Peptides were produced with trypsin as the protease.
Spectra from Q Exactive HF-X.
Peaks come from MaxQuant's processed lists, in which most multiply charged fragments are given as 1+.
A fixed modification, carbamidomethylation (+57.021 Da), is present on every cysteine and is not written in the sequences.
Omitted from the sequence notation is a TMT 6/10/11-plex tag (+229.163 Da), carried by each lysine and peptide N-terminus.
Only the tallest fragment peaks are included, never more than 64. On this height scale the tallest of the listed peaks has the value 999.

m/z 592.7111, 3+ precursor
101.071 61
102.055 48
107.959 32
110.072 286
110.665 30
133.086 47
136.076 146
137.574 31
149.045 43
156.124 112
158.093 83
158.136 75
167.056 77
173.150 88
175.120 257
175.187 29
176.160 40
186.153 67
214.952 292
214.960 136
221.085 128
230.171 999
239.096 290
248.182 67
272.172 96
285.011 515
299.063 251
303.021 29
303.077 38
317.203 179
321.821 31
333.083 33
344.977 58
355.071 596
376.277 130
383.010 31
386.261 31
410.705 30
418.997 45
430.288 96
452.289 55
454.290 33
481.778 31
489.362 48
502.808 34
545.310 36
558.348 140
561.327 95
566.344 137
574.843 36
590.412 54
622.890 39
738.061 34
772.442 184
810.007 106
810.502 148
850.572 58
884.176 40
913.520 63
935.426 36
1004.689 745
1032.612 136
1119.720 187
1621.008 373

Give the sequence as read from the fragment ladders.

With m/z 592.7111 and charge 3+, the precursor has a neutral mass of 1775.111 Da.

From a start of water plus a proton (19.018), the y ions read from the C-terminal end:
y1 376.277: +357.259 = K(+229.16)
y2 489.362: +113.085 = L/I
y3 590.412: +101.050 = T
y5 1004.689: +414.277 = a gap that could be G + K(+229.16)
y6 1119.720: +115.031 = D
Remaining mass between the last y ion and MH+: 656.40 = a gap of unknown composition

b ladder (N-terminus first), start = proton (1.007):
b1 317.203: +316.196 = S with the terminal +229.16
b2 430.288: +113.085 = L/I
b3 558.348: +128.060 = Q
b5 772.442: +214.094 = a gap that could be D + V

The complement of y 1119.720 lies 99.06 from b 558.348: V

These steps get as far as SLQVD[414.277]TLK, leaving the gaps open. Any L could be I.

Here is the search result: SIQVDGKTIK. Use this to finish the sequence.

Gap 414.277 -> GK(+229.16) (414.279)
The peptide's calculated mass is 1775.113 Da.

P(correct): 99%
Fragment annotation: imm(Q) = 101.071, whole tag = 230.171, b1 = 317.203, y1 = 376.277, b2 = 430.288, y2 = 489.362, b3 = 558.348, y3 = 590.412, b5 = 772.442, y5 = 1004.689, y6 = 1119.720